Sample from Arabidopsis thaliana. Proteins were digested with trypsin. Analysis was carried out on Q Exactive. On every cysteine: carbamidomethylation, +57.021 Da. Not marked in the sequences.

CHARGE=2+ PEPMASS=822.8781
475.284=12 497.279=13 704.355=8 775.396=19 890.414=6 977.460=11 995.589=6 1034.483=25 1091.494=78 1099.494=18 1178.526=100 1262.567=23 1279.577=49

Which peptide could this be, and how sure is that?
#1 AFFTSGGSDANDTQVK (very strong)

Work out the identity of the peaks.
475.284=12 [y4] 497.279=13 [n/a] 704.355=8 [y6] 775.396=19 [y7] 890.414=6 [y8] 977.460=11 [y9] 995.589=6 [n/a] 1034.483=25 [y10] 1091.494=78 [y11] 1099.494=18 [n/a] 1178.526=100 [y12] 1262.567=23 [y13-17] 1279.577=49 [y13]